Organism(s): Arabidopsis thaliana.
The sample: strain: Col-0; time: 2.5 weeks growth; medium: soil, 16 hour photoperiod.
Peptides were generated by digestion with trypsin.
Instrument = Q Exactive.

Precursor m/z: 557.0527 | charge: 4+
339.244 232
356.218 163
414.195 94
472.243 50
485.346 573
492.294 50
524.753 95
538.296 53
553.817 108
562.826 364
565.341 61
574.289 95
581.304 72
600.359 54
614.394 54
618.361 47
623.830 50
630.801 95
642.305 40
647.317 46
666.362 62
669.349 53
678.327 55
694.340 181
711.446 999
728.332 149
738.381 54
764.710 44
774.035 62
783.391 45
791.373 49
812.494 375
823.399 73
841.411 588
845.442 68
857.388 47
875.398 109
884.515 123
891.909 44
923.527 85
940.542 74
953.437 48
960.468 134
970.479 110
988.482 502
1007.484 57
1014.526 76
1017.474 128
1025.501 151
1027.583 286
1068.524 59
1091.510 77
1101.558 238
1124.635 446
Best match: IFFSDKSYLPSQTPEPLKK - 99%
PTMs: none
Precursor mass error: +1.7 ppm
Backbone bonds with an ion: 9 of 18
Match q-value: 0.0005
Measured neutral mass: 2224.182 Da
Ions assigned: 356.218 y6(2+); 485.346 y4; 553.817 y10-18(2+); 562.826 y10(2+); 565.341 internal-PEPLK; 614.394 y5; 711.446 y6; 738.381 b6; 812.494 y7; 923.527 y8-17; 940.542 y8; 970.479 b8-18; 988.482 b8; 1027.583 y9; 1101.558 b9; 1124.635 y10